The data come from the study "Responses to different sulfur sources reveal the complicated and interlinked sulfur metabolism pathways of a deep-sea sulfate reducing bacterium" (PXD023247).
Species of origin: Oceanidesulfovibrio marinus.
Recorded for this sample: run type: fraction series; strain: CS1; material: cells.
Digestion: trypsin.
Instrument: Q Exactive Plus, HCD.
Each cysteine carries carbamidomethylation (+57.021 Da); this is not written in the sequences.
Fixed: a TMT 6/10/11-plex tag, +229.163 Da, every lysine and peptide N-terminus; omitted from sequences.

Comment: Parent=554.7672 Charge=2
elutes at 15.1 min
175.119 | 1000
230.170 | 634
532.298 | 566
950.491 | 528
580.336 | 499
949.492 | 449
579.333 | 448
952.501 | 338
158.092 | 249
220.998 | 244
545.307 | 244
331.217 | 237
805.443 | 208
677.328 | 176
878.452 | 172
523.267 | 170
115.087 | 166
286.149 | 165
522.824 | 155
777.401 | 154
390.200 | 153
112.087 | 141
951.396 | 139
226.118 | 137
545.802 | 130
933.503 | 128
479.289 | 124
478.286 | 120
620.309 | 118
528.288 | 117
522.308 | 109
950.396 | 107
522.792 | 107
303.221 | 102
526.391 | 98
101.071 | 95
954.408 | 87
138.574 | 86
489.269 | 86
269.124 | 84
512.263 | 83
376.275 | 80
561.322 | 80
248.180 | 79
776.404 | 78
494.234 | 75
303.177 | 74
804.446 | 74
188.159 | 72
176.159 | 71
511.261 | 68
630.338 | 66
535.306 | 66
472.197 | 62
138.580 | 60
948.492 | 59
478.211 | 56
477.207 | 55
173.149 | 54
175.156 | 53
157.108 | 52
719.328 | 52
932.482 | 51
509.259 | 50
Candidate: CVMGPCR (95%)
PTMs: only the fixed ones | Elemental formula: C41[13C]4H78N13[15N]O12S3 | Mass error: +0.7 ppm | Explained intensity: 26% | Bond coverage: 5 of 6 | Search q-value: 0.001 | Protein: Carbon monoxide dehydrogenase (cooS, A0ABX6NDV2) | Protein positions: 55-61 | Protein's organism: Oceanidesulfovibrio marinus | Observed mass: 1107.520 Da | Stretches of unproven order: P5-C6
Marked peaks: 112.087 R-NH3 immonium; 157.108 y1-H2O+; 158.092 y1-NH3+; 175.119 y1+; 230.170 whole tag; 390.200 b1+; 472.197 y4-NH3+; 489.269 b2+; 620.309 b3+; 677.328 b4+; 719.328 y6+